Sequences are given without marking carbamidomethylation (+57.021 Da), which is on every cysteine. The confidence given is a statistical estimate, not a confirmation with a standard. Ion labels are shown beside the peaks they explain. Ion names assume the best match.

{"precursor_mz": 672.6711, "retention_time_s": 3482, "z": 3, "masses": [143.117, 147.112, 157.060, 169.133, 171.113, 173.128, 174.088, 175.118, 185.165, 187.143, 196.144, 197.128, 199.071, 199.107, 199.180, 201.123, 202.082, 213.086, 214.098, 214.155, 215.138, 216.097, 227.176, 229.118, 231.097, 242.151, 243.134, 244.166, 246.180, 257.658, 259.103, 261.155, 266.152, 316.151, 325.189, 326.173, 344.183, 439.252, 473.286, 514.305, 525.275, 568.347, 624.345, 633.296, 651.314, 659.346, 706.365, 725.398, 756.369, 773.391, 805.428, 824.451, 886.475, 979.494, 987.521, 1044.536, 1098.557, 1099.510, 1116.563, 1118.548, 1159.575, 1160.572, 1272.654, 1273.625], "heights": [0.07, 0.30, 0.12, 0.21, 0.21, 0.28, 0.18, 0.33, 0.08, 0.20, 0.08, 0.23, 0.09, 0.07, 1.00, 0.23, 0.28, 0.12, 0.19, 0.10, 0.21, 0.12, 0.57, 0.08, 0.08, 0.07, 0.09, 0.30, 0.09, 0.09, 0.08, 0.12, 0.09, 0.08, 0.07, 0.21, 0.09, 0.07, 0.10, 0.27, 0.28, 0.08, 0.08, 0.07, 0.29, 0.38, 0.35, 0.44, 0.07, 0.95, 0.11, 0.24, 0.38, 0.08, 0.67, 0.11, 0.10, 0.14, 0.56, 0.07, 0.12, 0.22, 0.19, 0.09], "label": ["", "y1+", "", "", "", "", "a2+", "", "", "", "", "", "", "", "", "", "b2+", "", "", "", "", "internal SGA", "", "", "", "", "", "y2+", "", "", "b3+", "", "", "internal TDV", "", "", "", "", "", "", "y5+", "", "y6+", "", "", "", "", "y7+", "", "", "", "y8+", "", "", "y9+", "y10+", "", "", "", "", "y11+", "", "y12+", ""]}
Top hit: NSGATDVVLDGYVTVGSHPK
Estimated probability: 0.99
Could also be: none
Mods: none | Formula: C87H138N24O31 | Mass error: -2.2 ppm | Intensity explained: 26% | Protein match: Choice-of-anchor I domain-containing protein (DPMN_115196, A0A9D4KM07) | Location: 136-155

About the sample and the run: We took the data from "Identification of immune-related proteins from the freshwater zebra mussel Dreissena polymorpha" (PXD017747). The sample derives from Dreissena polymorpha. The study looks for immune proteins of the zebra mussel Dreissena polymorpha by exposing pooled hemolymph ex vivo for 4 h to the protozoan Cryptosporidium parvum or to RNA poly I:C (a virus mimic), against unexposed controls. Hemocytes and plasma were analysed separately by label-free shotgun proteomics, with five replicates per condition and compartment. Enzyme: trypsin. Data were collected on Q Exactive HF.